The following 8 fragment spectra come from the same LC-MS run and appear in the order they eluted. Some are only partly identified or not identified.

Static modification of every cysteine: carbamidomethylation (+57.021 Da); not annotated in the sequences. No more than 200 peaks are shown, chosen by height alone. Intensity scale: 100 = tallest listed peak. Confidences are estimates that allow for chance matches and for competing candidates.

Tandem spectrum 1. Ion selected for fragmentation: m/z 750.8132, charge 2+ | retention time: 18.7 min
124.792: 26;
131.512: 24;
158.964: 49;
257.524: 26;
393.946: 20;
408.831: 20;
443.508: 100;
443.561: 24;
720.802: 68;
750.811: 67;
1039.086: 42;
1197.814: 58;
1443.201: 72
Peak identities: -
Best hit: no reliable match

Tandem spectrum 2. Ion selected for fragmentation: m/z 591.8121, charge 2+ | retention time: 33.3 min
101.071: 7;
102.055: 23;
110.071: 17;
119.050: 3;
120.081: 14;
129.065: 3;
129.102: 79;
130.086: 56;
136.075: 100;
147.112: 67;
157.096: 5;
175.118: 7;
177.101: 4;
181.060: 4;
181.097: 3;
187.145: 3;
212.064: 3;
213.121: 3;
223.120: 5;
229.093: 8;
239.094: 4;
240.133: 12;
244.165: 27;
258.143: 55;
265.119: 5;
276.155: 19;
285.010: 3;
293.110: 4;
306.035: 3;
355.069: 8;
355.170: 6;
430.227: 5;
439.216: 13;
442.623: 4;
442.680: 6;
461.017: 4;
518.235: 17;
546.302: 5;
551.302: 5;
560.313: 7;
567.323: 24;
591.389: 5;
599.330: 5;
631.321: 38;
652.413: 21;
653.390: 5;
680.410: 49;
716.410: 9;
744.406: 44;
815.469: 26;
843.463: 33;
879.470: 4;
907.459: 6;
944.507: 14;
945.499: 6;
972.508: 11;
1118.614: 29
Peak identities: -
Best hit: no peptide assigned

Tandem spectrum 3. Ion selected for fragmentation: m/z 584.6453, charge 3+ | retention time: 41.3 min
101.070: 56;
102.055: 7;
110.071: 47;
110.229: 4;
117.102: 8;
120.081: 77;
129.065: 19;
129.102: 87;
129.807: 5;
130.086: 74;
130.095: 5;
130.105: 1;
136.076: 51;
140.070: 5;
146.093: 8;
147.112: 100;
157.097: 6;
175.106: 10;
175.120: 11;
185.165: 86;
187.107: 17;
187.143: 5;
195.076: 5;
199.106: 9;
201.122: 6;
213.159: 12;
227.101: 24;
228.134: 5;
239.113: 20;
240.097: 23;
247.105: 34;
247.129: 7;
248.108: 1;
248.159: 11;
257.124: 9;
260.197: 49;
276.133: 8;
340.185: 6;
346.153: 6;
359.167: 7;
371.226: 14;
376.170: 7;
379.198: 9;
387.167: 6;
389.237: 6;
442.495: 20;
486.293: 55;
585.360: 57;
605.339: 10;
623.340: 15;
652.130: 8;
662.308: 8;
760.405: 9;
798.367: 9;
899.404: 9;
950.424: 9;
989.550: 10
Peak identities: 147.112 y1 | 260.197 y2 | 389.237 y3 | 486.293 y4 | 623.340 y5 | 760.405 y6 | 213.159 b2 | 129.102 y1-H2O | 130.086 y1-NH3 | 371.226 y3-H2O | 605.339 y5-H2O | 185.165 a2 | 199.106 int(PE-CO) | 227.101 int(PE) | 228.134 int(VQ) | 239.113 int(TH) | 257.124 int(QQ) | 276.133 int(QF) | 340.185 int(PEI) | 376.170 int(THH) | 101.070 immonium Q | 102.055 immonium E | 110.071 immonium H | 120.081 immonium F
Best hit: IVQQFFQTHHPEIK
Probability: 98%

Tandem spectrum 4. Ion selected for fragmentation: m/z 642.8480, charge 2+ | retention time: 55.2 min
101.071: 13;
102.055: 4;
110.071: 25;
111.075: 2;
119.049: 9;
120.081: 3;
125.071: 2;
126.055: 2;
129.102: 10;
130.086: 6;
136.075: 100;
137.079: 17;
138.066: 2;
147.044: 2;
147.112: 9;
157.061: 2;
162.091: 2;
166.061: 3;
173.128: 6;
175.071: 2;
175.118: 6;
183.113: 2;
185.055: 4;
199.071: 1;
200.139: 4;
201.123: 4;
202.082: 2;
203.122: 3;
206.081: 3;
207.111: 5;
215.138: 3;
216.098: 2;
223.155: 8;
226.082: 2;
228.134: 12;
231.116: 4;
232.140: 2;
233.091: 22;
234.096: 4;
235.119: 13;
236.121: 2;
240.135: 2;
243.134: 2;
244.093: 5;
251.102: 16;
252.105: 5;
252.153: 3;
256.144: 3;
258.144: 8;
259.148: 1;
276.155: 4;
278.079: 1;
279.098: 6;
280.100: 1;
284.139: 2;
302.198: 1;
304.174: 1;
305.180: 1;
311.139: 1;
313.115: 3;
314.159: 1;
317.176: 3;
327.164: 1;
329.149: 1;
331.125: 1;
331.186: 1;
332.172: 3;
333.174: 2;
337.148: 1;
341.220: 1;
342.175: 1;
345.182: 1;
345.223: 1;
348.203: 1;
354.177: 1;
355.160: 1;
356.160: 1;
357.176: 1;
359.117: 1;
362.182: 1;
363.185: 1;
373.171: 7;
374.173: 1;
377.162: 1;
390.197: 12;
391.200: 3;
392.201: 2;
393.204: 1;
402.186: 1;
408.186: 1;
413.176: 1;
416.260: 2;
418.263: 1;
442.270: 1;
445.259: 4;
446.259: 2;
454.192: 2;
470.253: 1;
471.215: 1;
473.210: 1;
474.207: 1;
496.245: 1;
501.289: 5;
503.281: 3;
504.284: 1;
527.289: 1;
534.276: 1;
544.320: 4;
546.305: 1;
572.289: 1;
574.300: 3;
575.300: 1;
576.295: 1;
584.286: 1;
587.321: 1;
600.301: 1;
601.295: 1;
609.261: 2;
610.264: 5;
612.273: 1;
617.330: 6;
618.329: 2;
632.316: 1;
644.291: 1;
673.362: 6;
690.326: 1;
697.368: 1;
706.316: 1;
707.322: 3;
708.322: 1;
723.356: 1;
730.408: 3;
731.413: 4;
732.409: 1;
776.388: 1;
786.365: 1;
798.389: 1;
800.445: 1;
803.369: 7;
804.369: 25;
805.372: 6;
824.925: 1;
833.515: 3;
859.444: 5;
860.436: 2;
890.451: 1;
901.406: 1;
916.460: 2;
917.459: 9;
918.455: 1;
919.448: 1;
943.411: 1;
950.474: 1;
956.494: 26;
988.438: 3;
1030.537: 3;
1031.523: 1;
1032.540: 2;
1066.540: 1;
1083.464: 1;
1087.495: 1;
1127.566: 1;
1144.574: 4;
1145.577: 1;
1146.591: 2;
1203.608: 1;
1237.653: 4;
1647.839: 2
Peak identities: -
Best hit: unknown
Several fragments fit a peptide of similar m/z: YDPPHIEGGDILNINEK (3+, m/z 641.99): 147.112 y1 | 276.155 y2 | 279.098 b2 | 390.197 y3 | 503.281 y4 | 610.264 b5 | 617.330 y5 | 730.408 y6

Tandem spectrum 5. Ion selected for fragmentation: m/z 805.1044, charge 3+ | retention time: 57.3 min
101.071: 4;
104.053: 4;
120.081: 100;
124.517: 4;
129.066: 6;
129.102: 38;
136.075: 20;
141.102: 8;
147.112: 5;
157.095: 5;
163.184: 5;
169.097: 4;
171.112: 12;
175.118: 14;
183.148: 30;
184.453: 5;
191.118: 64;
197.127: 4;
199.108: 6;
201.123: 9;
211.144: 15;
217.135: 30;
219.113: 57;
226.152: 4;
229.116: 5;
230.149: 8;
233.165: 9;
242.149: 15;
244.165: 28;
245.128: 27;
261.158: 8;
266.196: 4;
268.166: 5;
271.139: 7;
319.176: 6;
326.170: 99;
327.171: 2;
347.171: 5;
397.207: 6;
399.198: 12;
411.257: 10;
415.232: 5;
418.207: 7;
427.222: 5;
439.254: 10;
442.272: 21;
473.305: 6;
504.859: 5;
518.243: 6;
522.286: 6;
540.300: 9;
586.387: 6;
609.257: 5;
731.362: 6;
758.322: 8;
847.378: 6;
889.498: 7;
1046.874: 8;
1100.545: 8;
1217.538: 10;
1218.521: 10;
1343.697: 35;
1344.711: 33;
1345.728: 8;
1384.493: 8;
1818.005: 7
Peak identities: 147.112 y1 | 244.165 y2 | 473.305 y4 | 586.387 y5 | 889.498 y8 | 1343.697 y13 | 219.113 b2 | 129.102 y1-H2O | 226.152 y2-H2O | 522.286 y10-H2O 2+ | 191.118 a2 | 242.149 int(IGA) | 326.170 int(PID) | 397.207 int(APID) | 439.254 int(PIDI) | 540.300 int(PIDIT) | 120.081 immonium F | 327.171 int(PID) iso1 | 1344.711 y13 iso1
Best hit: AFIGAAPIDITPANTASTDITKPK
Probability: 90%

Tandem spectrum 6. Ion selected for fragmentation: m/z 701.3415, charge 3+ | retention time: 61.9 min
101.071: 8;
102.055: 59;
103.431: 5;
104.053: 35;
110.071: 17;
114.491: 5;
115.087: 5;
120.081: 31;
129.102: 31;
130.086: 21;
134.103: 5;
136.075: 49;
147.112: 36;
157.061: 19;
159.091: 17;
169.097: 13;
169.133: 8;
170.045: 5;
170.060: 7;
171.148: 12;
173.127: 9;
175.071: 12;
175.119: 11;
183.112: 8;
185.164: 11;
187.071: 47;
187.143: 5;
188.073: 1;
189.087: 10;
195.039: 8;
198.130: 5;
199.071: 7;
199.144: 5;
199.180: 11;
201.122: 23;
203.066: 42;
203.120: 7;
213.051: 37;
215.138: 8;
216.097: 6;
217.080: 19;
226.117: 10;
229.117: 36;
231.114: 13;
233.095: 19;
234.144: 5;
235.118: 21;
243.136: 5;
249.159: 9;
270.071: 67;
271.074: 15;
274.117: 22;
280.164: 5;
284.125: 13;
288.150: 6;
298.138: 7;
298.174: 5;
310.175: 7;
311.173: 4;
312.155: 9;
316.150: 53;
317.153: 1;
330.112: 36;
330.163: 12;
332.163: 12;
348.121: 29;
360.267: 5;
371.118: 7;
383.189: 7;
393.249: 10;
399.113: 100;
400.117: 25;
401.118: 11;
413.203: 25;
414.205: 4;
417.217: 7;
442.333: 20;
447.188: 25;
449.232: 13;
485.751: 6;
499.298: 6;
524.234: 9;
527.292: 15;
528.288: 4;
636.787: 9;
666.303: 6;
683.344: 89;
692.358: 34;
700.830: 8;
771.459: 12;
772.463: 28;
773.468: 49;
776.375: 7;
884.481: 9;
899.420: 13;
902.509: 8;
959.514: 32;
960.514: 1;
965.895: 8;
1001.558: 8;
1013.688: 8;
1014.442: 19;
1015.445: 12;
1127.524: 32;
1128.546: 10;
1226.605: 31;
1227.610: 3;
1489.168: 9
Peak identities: -
Best hit: unassigned
Several fragments fit a peptide of similar m/z: SDLLDTMVVIDSEPHTNSK (3+, m/z 701.01): 147.112 y1 | 203.066 b2 | 234.144 y2 | 316.150 b3 | 449.232 y4 | 683.344 y6 | 899.420 y8 | 1014.442 y9 | 1226.605 y11

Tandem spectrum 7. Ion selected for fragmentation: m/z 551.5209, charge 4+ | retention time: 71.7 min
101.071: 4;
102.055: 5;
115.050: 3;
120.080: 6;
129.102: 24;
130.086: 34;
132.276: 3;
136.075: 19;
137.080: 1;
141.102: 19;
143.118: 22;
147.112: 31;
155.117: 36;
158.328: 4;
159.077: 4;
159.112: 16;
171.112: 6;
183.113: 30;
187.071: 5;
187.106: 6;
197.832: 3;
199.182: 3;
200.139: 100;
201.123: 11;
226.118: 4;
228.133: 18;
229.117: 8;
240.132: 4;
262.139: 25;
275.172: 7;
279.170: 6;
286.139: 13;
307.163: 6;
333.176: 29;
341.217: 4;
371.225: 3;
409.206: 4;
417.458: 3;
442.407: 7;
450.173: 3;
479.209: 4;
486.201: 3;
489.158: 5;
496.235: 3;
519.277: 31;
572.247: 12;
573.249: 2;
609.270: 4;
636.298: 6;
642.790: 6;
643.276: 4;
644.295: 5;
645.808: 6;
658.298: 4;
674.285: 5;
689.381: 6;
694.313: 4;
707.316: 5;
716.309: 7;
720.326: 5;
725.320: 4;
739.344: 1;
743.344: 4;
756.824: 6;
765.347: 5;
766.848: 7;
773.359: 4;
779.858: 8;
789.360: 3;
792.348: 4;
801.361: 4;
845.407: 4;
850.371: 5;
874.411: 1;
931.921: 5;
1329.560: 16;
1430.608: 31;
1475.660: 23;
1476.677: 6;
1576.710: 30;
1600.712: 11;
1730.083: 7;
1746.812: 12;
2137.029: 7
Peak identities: -
Best hit: no peptide assigned

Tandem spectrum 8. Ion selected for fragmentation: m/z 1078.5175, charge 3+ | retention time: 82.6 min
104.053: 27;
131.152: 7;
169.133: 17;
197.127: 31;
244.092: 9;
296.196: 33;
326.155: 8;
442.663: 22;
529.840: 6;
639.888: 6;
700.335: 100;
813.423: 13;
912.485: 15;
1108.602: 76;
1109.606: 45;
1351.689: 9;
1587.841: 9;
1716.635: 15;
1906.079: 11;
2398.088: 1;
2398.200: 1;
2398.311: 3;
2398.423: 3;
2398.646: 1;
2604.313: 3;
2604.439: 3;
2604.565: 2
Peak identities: -
Best hit: no reliable match

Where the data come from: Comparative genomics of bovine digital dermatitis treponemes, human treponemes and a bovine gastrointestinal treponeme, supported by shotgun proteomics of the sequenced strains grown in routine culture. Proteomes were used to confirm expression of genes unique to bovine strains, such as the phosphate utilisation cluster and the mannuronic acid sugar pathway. Sample conditions: material: cell pellet. The proteins had been digested by trypsin. MS used: Q Exactive.